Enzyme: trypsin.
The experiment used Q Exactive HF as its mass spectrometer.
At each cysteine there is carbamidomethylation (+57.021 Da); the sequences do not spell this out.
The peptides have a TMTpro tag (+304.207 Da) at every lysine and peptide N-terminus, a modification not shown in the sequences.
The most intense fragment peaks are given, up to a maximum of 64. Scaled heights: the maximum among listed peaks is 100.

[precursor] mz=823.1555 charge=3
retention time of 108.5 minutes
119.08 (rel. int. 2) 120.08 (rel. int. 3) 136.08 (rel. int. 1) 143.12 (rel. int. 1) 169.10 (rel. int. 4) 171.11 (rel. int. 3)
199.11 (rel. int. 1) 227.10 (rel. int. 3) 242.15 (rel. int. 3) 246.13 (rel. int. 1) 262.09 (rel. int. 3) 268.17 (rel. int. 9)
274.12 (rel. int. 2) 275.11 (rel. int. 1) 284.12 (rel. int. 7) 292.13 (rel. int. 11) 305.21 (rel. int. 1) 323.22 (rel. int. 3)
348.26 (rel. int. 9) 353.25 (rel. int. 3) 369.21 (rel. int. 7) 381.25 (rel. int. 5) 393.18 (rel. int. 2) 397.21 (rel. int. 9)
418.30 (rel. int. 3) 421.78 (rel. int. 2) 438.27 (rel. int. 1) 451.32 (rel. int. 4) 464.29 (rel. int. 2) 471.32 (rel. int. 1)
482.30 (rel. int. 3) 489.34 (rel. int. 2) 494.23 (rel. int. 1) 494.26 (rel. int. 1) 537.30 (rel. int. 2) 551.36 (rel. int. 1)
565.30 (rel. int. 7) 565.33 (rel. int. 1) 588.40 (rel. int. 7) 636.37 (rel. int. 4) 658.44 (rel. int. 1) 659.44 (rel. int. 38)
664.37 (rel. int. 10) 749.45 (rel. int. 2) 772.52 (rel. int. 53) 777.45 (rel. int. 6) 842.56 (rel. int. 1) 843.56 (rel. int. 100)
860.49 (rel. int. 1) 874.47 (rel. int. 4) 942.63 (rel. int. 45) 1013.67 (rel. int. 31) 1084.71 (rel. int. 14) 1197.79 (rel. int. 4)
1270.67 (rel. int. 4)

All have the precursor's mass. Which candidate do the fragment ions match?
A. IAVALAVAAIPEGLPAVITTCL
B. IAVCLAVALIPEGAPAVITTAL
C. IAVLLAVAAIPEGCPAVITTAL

Answer: A
b and y ions that find a matching peak: 15 for A, 3 for B and 3 for C.

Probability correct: 99%
Peak identities: y2+ at 292.13 | y3+ at 393.18 | y4+ at 494.23 | y8+ at 874.47 | y12+ at 1270.67 | b1+ at 418.30 | b2+ at 489.34 | b3+ at 588.40 | b4+ at 659.44 | b5+ at 772.52 | b6+ at 843.56 | b7+ at 942.63 | b8+ at 1013.67 | b9+ at 1084.71 | b10+ at 1197.79 | y2-H2O+ at 274.12 | internal AV-CO at 143.12 | internal PA at 169.10 | internal AV at 171.11 | internal PE-CO at 199.11 | internal PE at 227.10 | internal AVA at 242.15 | internal TC at 262.09 | internal GLP at 268.17 | internal PEG at 284.12 | internal LPAV at 381.25 | internal IPEG at 397.21 | internal PAVIT at 482.30 | internal PEGLP at 494.26 | internal PEGLPA at 565.30 | tag ion at 305.21